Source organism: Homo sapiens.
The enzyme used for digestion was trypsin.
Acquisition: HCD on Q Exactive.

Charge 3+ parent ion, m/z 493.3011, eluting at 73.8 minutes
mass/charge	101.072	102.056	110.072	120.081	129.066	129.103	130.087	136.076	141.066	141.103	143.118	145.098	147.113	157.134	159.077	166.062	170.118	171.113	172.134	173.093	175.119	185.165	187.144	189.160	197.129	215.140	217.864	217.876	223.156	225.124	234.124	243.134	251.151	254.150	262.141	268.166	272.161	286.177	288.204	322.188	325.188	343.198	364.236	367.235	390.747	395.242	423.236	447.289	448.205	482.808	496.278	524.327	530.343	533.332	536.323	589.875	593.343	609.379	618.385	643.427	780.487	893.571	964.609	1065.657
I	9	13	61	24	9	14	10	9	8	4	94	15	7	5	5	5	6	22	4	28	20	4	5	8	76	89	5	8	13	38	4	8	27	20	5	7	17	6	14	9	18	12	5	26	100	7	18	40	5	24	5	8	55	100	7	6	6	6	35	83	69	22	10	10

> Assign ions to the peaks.
175.119	y1 +R
288.204	y2 +L
530.343	y3 +K[GG]
643.427	y4 +I
780.487	y5 +H
390.747	y5++
893.571	y6 +L
447.289	y6++
964.609	y7 +A
482.808	y7++
1065.657	y8 +T
533.332	y8++
589.875	y9++ +I
618.385	y10++ +G
243.134	b2 +EL
524.327	y8-H2O++
609.379	y10-H2O++
225.124	b2-H2O
496.278	b5-H2O
102.056	a1
215.140	a2
272.161	a3
143.118	int. LG-CO
145.098	int. TA-CO
171.113	int. LG
173.093	int. TA
223.156	int. LH-CO
251.151	int. LH
268.166	int. ITA-H2O
286.177	int. ITA
322.188	int. ALH
343.198	int. GITA
364.236	int. LHI
423.236	int. TALH
110.072	Imm-H

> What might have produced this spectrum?
ELGITALHIK[GG]LR
ID confidence: 99%

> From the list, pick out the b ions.
b2.

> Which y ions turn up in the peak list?
y1, y2, y3, y4, y5, y6, y7, y8, y9 and y10.